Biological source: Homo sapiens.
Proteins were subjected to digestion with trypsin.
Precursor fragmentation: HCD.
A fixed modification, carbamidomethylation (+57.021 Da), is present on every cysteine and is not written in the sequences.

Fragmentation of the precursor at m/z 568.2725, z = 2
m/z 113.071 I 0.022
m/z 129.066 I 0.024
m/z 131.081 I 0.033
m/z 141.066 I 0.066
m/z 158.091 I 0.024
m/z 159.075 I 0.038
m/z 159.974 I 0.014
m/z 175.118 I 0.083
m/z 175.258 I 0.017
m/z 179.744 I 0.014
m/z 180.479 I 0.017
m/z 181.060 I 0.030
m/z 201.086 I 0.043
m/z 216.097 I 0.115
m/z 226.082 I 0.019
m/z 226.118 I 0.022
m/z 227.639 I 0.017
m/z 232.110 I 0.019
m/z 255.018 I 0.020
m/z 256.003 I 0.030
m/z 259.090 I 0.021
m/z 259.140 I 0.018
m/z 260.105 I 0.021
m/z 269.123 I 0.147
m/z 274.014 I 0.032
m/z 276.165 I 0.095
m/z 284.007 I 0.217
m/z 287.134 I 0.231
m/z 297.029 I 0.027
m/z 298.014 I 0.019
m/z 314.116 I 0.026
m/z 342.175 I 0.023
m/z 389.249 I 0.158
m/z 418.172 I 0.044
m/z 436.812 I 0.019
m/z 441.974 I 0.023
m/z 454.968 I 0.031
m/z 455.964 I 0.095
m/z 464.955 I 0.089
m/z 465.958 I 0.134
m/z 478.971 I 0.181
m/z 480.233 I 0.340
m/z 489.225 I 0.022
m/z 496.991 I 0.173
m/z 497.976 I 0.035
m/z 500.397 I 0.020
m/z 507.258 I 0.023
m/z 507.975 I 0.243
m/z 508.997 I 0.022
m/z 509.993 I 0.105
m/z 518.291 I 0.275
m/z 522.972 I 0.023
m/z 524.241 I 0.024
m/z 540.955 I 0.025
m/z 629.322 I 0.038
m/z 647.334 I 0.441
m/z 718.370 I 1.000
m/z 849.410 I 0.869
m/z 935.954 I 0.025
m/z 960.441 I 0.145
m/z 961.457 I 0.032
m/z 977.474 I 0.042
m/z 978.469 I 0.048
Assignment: ASQMAEEITR - 99%
PTMs: none | Chemical formula: C45H78N14O18S | Precursor error: -3.1 ppm | Intensity explained: 70% | Backbone bonds with an ion: 8 of 9
Identified fragments: 131.081 a2; 141.066 b2-H2O; 158.091 y1-NH3; 159.075 b2; 175.118 y1; 201.086 int(AE); 216.097 int(SQ); 232.110 int(QM-CO); 259.090 int(EE); 259.140 a3; 260.105 int(QM); 269.123 b3-H2O; 276.165 y2; 287.134 b3; 389.249 y3; 418.172 b4; 480.233 y8-H2O²⁺; 518.291 y4; 524.241 y9-NH3²⁺; 629.322 y5-H2O; 647.334 y5; 718.370 y6; 849.410 y7; 960.441 y8-NH3; 977.474 y8; 978.469 y8 iso1